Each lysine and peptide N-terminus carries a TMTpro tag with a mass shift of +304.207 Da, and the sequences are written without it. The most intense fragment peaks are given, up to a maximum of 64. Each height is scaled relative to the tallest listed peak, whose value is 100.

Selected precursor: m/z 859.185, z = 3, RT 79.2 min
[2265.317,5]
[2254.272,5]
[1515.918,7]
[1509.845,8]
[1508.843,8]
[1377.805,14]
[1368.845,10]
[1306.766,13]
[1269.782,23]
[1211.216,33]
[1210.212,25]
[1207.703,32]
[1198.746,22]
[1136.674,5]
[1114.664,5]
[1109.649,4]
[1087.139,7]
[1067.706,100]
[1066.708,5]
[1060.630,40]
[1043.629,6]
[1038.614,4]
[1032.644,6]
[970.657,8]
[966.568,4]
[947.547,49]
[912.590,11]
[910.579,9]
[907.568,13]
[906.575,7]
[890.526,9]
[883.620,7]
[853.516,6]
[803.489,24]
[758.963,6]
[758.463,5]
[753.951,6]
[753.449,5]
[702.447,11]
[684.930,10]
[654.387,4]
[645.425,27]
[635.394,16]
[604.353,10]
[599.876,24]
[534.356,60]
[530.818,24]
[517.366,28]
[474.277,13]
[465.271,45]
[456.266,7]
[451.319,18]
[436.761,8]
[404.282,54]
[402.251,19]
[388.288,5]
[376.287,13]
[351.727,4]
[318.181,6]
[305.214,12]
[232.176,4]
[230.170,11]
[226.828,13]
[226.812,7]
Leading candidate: VIQGTSGLFVAMPSKK - almost certain, 99%
Calculated mass: 2574.5389 Da; Backbone bonds with an ion: 15 of 15; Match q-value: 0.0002; Species: Bdellovibrio bacteriovorus
Fragment ions: 451.319 is y1 | 883.620 is y2 | 970.657 is y3 | 1067.706 is y4 | 534.356 is y4(2+) | 1198.746 is y5 | 599.876 is y5(2+) | 1269.782 is y6 | 635.394 is y6(2+) | 1368.845 is y7 | 684.930 is y7(2+) | 1515.918 is y8 | 758.463 is y8(2+) | 404.282 is b1 | 517.366 is b2 | 645.425 is b3 | 702.447 is b4 | 803.489 is b5 | 890.526 is b6 | 947.547 is b7 | 1060.630 is b8 | 1207.703 is b9 | 1306.766 is b10 | 1377.805 is b11 | 1508.843 is b12 | 376.287 is a1 | 853.516 is precursor-17(3+) | 318.181 is int(GLF) | 305.214 is intact tag | 758.963 is y8(2+)+i | 1509.845 is b12+i

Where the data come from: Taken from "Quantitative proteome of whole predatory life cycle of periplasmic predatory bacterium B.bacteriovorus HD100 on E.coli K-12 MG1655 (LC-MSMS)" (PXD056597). The biological source of the sample is Bdellovibrio bacteriovorus HD100. Experimental condition: strain: HD100 and K-12 MG1655; material: cell pellet; genotype: wild type; medium: Ca/HEPES buffer. Digestion protease: trypsin. Instrument used: Orbitrap Fusion Lumos.